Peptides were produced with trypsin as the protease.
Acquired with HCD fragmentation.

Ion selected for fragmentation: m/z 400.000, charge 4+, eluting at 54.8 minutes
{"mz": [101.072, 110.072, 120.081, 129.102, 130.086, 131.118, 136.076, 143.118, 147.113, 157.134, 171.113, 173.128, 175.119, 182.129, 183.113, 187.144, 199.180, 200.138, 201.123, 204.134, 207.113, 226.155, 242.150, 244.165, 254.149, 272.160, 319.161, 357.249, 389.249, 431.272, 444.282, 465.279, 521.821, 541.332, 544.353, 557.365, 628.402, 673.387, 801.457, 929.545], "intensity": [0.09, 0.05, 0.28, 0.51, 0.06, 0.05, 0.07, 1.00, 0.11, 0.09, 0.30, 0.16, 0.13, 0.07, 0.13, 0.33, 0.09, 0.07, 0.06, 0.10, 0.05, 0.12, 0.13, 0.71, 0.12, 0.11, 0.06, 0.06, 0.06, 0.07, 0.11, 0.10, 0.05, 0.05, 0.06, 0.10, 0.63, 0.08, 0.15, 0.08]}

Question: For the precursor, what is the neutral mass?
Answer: 1595.971 Da, found by subtracting 1.00728 from the m/z and multiplying the difference by 4.

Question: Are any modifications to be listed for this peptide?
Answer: No, none to report.

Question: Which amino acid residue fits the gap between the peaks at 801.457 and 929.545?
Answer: Difference 128.088, in line with lysine (K) (residue mass 128.095).

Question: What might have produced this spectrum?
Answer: TLQVLIKQEIQRK, probability 0.99

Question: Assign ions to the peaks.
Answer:
m/z 129.102: y1-H2O
m/z 187.144: a2
m/z 801.457: y6
m/z 147.113: y1
m/z 465.279: y7²⁺
m/z 101.072: immonium Q
m/z 929.545: y7
m/z 673.387: y5
m/z 431.272: y3
m/z 130.086: y1-NH3
m/z 544.353: y4
m/z 521.821: y8²⁺

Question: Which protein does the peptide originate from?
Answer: Nucleoporin p54 (NUP54, Q7Z3B4), residues 386 to 398.